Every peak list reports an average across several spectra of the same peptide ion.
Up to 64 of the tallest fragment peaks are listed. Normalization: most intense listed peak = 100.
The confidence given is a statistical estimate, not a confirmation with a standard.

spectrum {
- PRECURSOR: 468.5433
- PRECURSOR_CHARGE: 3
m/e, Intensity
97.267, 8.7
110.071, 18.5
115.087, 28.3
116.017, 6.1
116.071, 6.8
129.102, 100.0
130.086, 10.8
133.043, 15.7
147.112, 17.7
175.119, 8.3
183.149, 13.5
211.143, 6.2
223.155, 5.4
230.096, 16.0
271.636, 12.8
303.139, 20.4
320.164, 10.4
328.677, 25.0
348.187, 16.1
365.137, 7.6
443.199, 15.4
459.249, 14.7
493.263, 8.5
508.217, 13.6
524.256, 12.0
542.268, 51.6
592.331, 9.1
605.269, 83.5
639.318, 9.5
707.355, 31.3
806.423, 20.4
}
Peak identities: 129.102 [a2], 130.086 [y1-NH3], 133.043 [immonium C(cam)], 147.112 [y1], 271.636 [b5²⁺], 303.139 [y6²⁺], 320.164 [b6²⁺], 348.187 [y4], 443.199 [GRND internal], 508.217 [y5], 524.256 [b5-H2O], 542.268 [b5], 605.269 [y6], 639.318 [b6]
Best match: VGRNDPC[+57.0215]PC[+57.0215]GSGK [high]
Modifications: carbamidomethylation on C7 and carbamidomethylation on C9
Chemical formula: C54H90N20O20S2
Intensity explained: 62%
Bonds covered: 6 of 12
Residues whose order the peaks leave open: V1-D5, G10-G12

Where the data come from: Source species: Escherichia coli. The method of fragmentation was HCD.